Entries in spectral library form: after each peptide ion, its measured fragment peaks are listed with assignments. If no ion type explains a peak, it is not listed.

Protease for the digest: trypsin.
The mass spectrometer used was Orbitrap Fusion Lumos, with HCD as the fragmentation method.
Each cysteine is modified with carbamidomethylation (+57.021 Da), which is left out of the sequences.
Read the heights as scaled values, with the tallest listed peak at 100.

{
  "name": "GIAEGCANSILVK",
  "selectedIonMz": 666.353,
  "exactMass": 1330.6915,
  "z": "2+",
  "mz": [102.055, 129.103, 130.087, 133.044, 143.118, 147.113, 171.113, 173.093, 201.088, 218.060, 242.151, 246.182, 258.109, 343.199, 359.267, 371.194, 472.351, 559.384, 673.426, 744.464, 904.494, 961.516, 1072.548, 1090.559, 1161.596],
  "ab": [4, 19, 11, 4, 100, 26, 37, 21, 29, 4, 28, 14, 8, 6, 18, 4, 5, 9, 14, 23, 13, 52, 4, 14, 15],
  "label": ["imm E", "y1-H2O", "y1-NH3", "imm C(cam)", "a2", "y1", "b2", "int AE-CO", "int AE", "int GC", "b3", "y2", "int AEG", "a4", "y3", "b4", "y4", "y5", "y6", "y7", "y8", "y9", "y10-H2O", "y10", "y11"]
}
Est. probability: 99%